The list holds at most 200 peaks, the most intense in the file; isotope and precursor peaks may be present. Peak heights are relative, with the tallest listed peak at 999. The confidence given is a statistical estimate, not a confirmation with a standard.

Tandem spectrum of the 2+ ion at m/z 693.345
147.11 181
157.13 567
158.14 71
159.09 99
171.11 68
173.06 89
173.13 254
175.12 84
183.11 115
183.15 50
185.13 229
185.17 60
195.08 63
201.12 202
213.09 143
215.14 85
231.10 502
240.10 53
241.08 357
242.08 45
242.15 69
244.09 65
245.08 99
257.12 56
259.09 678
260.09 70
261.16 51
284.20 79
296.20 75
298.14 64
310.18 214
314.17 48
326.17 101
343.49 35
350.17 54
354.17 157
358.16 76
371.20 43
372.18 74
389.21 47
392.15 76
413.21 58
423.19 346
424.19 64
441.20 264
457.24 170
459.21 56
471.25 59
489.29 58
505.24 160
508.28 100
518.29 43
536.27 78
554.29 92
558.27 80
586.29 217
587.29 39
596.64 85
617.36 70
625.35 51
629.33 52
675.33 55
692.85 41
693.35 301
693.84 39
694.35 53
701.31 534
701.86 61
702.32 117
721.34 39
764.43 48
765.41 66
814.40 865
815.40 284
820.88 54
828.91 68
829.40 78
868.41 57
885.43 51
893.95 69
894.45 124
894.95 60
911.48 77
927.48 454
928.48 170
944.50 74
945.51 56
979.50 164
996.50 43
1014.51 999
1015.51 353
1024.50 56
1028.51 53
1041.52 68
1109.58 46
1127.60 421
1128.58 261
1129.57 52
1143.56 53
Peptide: EELSLLDEFYK, probability 0.99
Molecular formula: C64H96N12O22
Theoretical neutral mass: 1384.6762 Da
Neutral mass: 1384.675 Da
Cleavage: one end was not made by the enzyme
Stretches of unproven order: none
Peaks accounted for: 1014.51 -> y8 | 814.40 -> y6 | 259.09 -> b2 | 701.31 -> y5 | 231.10 -> a2 | 927.48 -> y7 | 1127.60 -> y9 | 241.08 -> b2-H2O | 1015.51 -> y8 M+1 | 815.40 -> y6 M+1 | 441.20 -> b4-H2O | 173.13 -> int LS-CO | 586.29 -> y4 | 310.18 -> y2 | 201.12 -> int LS | 147.11 -> y1 | 457.24 -> y3 | 928.48 -> y7 M+1 | 354.17 -> b3-H2O | 702.32 -> y5 M+1 | 183.11 -> int LS-H2O | 245.08 -> int DE | 554.29 -> b5-H2O | 358.16 -> int LDE | 392.15 -> int DEF | 372.18 -> b3 | 260.09 -> b2 M+1 | 471.25 -> int LLDE | 459.21 -> b4 | 1109.58 -> y9-H2O | 242.08 -> b2-H2O M+1 | 996.50 -> y8-H2O | 587.29 -> y4 M+1

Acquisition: The biological source of the sample is Cricetulus griseus. Sample conditions: strain: CHO-K1 (monoclonal antibody producing); material: cells; medium: SFM-II; treatment: 37 °C (no shift). Proteins were cut into peptides with trypsin. Measured on Orbitrap Eclipse (HCD).